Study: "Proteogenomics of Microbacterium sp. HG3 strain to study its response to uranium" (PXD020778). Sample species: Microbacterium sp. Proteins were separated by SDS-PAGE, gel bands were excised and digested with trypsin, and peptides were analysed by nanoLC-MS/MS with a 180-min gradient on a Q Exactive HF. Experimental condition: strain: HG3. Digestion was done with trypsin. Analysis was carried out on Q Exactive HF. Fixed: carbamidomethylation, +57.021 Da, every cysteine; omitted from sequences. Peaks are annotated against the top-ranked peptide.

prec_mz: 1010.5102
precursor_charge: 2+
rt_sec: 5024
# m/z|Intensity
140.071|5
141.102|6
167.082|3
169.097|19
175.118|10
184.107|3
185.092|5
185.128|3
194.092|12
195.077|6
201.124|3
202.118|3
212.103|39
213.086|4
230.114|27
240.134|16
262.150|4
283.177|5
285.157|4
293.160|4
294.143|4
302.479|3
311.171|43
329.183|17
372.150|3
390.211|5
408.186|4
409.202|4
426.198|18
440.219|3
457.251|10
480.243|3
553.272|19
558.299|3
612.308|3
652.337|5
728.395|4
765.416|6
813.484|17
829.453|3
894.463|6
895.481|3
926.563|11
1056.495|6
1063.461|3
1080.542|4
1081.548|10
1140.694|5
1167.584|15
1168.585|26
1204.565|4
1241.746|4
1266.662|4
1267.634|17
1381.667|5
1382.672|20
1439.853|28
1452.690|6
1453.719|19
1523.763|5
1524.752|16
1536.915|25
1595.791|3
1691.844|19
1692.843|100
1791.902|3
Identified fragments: 175.118: y1; 262.150: y2; 390.211: y3; 553.272: y4; 652.337: y5; 765.416: y6; 894.463: y7; 1080.542: y8; 1167.584: y9; 1266.662: y10; 1381.667: y11; 1452.690: y12; 1523.763: y13; 1691.844: y15; 230.114: b2; 329.183: b3; 212.103: b2-H2O; 213.086: b2-NH3; 311.171: b3-H2O; 409.202: b4-NH3; 480.243: b5-NH3; 202.118: a2; 240.134: int. PAA; 426.198: int. PAAAD
Best match: QTVPAAADVSWELVYQSR
How sure: 0.99
Modified residues: none | Elemental formula: C90H138N24O29 | Monoisotopic mass: 2019.0062 Da | Mass error: -0.2 ppm | Bond coverage: 15 of 17 | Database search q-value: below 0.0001 | Residues whose order the peaks leave open: Q1-T2, P4-A5